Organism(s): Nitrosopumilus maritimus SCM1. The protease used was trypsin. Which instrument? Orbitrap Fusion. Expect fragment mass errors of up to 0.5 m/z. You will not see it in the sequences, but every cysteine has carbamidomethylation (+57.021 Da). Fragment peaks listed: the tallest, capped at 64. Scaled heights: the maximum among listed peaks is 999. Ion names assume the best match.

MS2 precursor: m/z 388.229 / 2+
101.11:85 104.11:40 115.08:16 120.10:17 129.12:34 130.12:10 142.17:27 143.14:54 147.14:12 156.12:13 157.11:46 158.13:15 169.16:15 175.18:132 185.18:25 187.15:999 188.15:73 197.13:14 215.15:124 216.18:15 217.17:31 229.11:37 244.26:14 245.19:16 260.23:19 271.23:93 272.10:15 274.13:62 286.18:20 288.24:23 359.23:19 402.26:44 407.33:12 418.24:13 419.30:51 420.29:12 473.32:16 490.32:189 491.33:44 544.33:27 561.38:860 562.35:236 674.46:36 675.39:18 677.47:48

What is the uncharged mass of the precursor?
774.443 Da = 2 × (m/z − 1.00728).

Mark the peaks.
187.15 a(2)
561.38 y(5)
562.35 y(5) 13C
490.32 y(4)
175.18 y(1)
215.15 b(2)
271.23 y(2)-17
419.30 y(3)
157.11 y(1)-18
402.26 y(3)-17
491.33 y(4) 13C
104.11 immonium M
674.46 y(6)
544.33 y(5)-17
288.24 y(2)
286.18 b(3)
675.39 y(6) 13C
420.29 y(3) 13C

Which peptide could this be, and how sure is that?
TLAAMIR
Posterior probability: 99%
Other possibilities: none found

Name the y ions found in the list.
y1, y2, y3, y4, y5 and y6.

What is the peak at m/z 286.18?
m/z 286.18 is labelled b(3), which refers to the first 3 residues (TLA), charge 1+.

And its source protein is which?
4-hydroxybutyrate--CoA ligase [ADP-forming] (Nmar_0206, A9A1Y1), residues 442 to 448.

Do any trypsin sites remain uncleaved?
It has none.